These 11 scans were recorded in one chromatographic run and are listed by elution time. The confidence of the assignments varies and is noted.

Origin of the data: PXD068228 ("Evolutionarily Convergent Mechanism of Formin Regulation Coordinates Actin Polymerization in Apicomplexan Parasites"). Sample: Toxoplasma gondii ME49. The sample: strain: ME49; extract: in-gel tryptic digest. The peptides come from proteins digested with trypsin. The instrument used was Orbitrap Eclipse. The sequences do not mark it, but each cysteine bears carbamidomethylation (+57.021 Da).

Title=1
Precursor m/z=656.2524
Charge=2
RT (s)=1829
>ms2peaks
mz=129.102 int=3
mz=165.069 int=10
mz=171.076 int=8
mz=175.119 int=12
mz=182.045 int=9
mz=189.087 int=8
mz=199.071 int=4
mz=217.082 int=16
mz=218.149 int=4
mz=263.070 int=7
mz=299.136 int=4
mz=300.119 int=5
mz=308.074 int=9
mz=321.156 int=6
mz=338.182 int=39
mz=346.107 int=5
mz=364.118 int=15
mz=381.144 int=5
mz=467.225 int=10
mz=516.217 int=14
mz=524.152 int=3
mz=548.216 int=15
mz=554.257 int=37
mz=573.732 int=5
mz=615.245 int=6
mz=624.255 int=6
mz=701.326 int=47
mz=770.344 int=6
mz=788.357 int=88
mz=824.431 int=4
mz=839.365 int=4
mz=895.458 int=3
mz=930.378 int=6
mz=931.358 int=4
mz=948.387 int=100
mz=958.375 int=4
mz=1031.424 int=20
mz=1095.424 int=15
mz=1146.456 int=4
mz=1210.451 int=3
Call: TDM(+15.99)CSFSEYR, 99%
Fragment annotation:
175.119 y1
189.087 a2
199.071 b2-18
217.082 b2
263.070 DM(+15.99) internal
300.119 b3-64
308.074 M(+15.99)C internal
321.156 y2-17
338.182 y2
346.107 b3-18
364.118 b3
467.225 y3
516.217 y8-64(2+)
524.152 b4
548.216 y8(2+)
554.257 y4
624.255 p-64(2+)
701.326 y5
770.344 y6-18
788.357 y6
930.378 y7-18
931.358 y7-17
948.387 y7
1031.424 y8-64
1095.424 y8
1146.456 y9-64
1210.451 y9

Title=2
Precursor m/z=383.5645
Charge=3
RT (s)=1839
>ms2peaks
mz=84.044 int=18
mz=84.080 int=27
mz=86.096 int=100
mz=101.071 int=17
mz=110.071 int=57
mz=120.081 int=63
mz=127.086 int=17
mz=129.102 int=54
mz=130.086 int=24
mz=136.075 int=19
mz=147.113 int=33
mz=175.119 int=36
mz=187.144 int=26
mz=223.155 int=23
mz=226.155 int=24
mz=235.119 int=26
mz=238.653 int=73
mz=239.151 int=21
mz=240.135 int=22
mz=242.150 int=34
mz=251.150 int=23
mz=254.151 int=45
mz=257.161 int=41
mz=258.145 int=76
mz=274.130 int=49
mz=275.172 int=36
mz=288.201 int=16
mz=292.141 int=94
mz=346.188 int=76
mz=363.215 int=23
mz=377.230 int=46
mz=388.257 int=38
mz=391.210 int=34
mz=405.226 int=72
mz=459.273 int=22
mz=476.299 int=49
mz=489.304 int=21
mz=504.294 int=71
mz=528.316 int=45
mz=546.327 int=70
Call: GPHIVVGTLQK, 99%
Fragment annotation:
84.044 immonium Q-17
84.080 immonium K-17
86.096 immonium L/I
101.071 immonium Q
110.071 immonium H
127.086 a2
129.102 y1-18
130.086 y1-17
147.113 y1
223.155 HI-28 internal
235.119 PH internal
242.150 LQ internal
251.150 HI internal
257.161 y2-18
258.145 y2-17
274.130 b3-18
275.172 y2
292.141 b3
377.230 a4
388.257 y3
405.226 b4
476.299 a5
489.304 y4
504.294 b5
528.316 y5-18
546.327 y5

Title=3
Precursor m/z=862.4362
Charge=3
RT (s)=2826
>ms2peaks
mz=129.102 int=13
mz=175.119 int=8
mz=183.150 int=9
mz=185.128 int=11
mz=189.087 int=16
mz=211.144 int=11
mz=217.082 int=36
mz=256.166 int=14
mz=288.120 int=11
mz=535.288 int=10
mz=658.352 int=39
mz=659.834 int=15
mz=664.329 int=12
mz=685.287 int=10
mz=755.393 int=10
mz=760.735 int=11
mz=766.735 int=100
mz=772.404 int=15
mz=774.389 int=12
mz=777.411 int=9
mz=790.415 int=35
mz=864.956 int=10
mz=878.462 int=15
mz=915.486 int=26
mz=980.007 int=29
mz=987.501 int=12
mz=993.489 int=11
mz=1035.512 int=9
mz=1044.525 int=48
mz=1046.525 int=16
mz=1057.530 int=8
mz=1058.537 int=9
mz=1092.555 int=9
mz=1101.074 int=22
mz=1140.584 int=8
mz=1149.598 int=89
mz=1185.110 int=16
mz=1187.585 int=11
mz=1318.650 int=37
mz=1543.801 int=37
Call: SEAPLEETGKPKPEVDTLETSATR, 99%
Fragment annotation:
175.119 y1
183.150 PL-28 internal
189.087 a2
211.144 PL internal
217.082 b2
288.120 b3
535.288 y5
659.834 y12(2+)
664.329 y6
766.735 y21(3+)
772.404 y14(2+)
777.411 y7
790.415 y22(3+)
864.956 y16(2+)
878.462 y8
915.486 y17(2+)
980.007 y18(2+)
993.489 y9
1044.525 y19(2+)
1092.555 y10
1101.074 y20(2+)
1140.584 y21-18(2+)
1149.598 y21(2+)
1185.110 y22(2+)
1318.650 y12
1543.801 y14

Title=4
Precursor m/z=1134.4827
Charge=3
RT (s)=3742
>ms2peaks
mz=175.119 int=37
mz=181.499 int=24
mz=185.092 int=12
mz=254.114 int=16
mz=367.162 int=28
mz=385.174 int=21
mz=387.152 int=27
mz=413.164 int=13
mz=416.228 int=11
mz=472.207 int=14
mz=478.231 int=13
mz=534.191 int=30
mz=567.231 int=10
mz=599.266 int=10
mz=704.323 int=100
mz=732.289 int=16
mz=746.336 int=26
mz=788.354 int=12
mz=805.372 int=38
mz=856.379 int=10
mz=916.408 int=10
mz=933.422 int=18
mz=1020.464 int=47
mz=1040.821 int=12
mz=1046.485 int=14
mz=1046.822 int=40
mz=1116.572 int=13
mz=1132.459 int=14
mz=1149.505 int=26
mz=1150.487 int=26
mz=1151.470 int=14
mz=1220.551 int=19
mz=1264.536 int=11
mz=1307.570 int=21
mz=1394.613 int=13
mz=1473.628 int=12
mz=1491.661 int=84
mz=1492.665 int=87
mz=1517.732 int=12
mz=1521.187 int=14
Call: QDSVPSSDM(+15.99)PTSTETLSMPSSAESQTPESTDR, 50%; else QDSVPSSDMPTSTETLSM(+15.99)PSSAESQTPESTDR, 35%
Fragment annotation, taking the likeliest candidate:
175.119 y1
185.092 PS internal
387.152 PSSD internal
413.164 b4-17
472.207 PSSAE internal
478.231 y4
534.191 PSSDM(+15.99) internal
704.323 y6
746.336 y14(2+)
788.354 y7-17
805.372 y7
916.408 y8-17
933.422 y8
1020.464 y9
1149.505 y10
1220.551 y11
1307.570 y12
1394.613 y13
1491.661 y14
1492.665 y14+i

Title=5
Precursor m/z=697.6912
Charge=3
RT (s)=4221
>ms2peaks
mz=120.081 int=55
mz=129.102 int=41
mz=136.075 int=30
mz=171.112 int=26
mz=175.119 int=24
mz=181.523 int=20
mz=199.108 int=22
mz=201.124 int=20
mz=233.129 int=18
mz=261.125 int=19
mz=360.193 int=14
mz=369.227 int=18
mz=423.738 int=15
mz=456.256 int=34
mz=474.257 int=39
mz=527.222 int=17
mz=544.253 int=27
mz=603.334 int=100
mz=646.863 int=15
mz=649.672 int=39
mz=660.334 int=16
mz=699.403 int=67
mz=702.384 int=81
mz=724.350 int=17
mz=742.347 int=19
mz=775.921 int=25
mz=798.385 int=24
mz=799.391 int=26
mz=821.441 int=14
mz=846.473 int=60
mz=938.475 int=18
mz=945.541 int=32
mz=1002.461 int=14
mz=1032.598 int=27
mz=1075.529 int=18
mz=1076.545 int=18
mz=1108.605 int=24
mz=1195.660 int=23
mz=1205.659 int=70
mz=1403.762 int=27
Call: GSPGNGAFPTPYVFPKPTEK, 90%
Fragment annotation:
120.081 immonium F
129.102 y1-18
136.075 immonium Y
171.112 PT-28 internal
199.108 PT internal
233.129 PY-28 internal
261.125 PY internal
360.193 PYV internal
423.738 y7(2+)
474.257 y4
544.253 PGNGAF internal
603.334 y10(2+)
649.672 y18(3+)
699.403 y6
702.384 y12(2+)
775.921 y13(2+)
846.473 y7
945.541 y8
1108.605 y9
1205.659 y10
1403.762 y12

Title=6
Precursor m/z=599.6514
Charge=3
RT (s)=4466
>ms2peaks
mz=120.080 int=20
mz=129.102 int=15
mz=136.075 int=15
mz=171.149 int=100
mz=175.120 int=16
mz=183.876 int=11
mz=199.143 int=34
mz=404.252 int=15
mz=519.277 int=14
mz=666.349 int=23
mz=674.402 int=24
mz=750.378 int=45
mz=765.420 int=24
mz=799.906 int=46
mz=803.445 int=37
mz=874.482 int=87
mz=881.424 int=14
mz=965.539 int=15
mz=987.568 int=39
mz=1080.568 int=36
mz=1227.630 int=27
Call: VVVGNTFDSIVFDKEK, 99%
Fragment annotation:
120.080 immonium F
129.102 y1-18
171.149 a2
199.143 b2
404.252 y3
519.277 y4
666.349 y5
750.378 y13(2+)
765.420 y6
799.906 y14(2+)
965.539 y8
1080.568 y9
1227.630 y10
Probable co-eluting peptide: NPLAECLLIR, charge 2, m/z 599.84; its peaks: y1 175.120, y5 674.402, y6 803.445, y7 874.482, y8 987.568

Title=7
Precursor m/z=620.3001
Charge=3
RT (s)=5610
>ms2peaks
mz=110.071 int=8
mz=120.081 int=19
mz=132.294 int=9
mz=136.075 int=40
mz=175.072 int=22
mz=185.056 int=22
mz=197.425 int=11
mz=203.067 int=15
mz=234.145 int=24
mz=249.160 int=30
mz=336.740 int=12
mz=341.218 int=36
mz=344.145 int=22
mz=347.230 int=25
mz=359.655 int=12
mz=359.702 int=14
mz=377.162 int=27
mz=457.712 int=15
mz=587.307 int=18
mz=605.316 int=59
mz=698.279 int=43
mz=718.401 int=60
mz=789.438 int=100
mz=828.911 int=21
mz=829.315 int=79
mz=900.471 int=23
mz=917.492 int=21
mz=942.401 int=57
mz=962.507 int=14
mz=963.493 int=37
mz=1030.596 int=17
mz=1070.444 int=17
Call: DSASAHEMLQALEELSK, 99%
Fragment annotation:
110.071 immonium H
175.072 a2
185.056 b2-18
203.067 b2
234.145 y2
347.230 y3
359.702 y6(2+)
587.307 y5-18
605.316 y5
698.279 b7
718.401 y6
789.438 y7
828.911 y15(2+)
829.315 b8
900.471 y8-17
917.492 y8
942.401 b9
1030.596 y9
1070.444 b10

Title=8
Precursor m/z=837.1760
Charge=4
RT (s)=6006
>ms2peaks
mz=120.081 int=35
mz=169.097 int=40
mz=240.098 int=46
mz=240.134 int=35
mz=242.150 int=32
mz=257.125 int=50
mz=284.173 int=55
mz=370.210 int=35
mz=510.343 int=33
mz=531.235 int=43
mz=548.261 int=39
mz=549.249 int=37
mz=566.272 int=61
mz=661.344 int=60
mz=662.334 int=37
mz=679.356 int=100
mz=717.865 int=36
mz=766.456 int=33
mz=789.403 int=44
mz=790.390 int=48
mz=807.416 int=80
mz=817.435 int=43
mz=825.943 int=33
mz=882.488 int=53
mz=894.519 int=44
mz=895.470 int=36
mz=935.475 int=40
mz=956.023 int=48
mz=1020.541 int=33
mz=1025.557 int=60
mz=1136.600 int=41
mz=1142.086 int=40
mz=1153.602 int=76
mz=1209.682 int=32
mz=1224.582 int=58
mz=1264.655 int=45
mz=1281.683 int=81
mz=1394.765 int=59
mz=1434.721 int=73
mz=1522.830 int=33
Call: QHAQTLQQQNEEFLQQLQQMQQQLLHK, 99%
Fragment annotation:
120.081 immonium F
242.150 LQ internal
257.125 QQ internal
284.173 y2
370.210 LQQ internal
510.343 y4
548.261 b5-18
549.249 b5-17
566.272 b5
661.344 b6-18
662.334 b6-17
679.356 b6
766.456 y6
789.403 b7-18
790.390 b7-17
807.416 b7
817.435 y13-17(2+)
825.943 y13(2+)
882.488 y14(2+)
894.519 y7
935.475 b8
956.023 y15(2+)
1020.541 y16(2+)
1025.557 y8
1136.600 y9-17
1142.086 y18(2+)
1264.655 y10-17
1281.683 y10
1394.765 y11
1522.830 y12

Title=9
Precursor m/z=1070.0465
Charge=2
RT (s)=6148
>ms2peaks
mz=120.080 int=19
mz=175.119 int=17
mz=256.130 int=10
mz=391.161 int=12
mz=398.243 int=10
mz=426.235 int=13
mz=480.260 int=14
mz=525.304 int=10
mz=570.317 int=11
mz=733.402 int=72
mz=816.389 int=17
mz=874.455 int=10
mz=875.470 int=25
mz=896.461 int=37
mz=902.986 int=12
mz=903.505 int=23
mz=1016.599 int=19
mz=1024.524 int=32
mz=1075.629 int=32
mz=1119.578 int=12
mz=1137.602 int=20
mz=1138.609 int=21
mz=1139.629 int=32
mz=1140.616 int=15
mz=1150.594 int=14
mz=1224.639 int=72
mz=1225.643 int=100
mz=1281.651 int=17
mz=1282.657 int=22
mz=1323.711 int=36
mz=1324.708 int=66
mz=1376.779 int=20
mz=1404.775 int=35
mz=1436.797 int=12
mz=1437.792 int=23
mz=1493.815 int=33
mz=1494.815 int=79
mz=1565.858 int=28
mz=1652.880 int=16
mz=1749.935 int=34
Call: AGFDPSAGLVSLQYPGVSAFR, 99%
Fragment annotation:
120.080 immonium F
175.119 y1
256.130 PSA internal
391.161 b4
426.235 PSAGL internal
480.260 y4
525.304 PSAGLV internal
733.402 y7
816.389 b9
896.461 y8
1024.524 y9
1137.602 y10
1138.609 y10+i
1224.639 y11
1225.643 y11+i
1323.711 y12
1436.797 y13
1493.815 y14

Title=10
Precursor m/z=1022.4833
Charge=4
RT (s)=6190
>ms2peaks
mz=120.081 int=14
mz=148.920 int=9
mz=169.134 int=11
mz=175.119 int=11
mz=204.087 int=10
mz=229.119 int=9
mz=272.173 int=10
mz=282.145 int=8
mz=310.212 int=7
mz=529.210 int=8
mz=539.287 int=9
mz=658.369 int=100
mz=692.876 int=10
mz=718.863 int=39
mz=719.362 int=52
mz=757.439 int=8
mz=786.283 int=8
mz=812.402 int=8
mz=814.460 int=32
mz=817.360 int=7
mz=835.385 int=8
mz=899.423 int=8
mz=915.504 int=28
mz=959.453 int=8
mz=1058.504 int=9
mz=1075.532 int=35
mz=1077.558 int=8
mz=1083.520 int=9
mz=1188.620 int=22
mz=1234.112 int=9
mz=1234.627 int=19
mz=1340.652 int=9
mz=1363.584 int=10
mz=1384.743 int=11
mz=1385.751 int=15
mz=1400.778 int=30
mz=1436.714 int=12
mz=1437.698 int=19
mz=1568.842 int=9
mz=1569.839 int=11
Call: LDEVGFSSPCSPSPCPPSSAVLCSPSPVLCTGVPAAFPR, 90%
Fragment annotation:
120.081 immonium F
175.119 y1
229.119 b2
272.173 y2
282.145 PSP internal
310.212 PVL internal
529.210 PCSPS internal
539.287 PPSSAV internal
658.369 y6
692.876 y13(2+)
757.439 y7
814.460 y8
835.385 b8
915.504 y9
1058.504 y10-17
1075.532 y10
1188.620 y11
1363.584 b13
1384.743 y13
1385.751 y13+i
1568.842 y15
1569.839 y15+i

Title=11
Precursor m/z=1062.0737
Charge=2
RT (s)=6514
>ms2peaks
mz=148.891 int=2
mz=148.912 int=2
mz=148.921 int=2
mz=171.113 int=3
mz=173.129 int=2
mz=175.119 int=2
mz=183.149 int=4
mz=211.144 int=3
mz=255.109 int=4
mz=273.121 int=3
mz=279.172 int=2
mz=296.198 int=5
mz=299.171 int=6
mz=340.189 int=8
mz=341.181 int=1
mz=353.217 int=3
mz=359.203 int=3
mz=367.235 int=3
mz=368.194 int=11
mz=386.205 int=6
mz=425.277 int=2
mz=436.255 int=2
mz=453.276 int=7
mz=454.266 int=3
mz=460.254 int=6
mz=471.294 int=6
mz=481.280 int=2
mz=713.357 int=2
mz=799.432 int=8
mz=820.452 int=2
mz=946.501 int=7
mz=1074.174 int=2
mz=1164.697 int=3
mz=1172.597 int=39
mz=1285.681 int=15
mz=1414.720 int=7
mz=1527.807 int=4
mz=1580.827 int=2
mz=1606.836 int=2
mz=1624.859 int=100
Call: LGQSIPLELPEFPLETPSR, 99%
Fragment annotation:
171.113 b2
175.119 y1
183.149 IP-28 internal
211.144 IP internal
255.109 GQS-18 internal
273.121 GQS internal
299.171 b3
340.189 PLE internal
359.203 y3
368.194 b4-18
386.205 b4
460.254 y4
481.280 b5-18
799.432 y7
820.452 b8-18
946.501 y8
1172.597 y10
1285.681 y11
1414.720 y12
1527.807 y13
1606.836 y14-18
1624.859 y14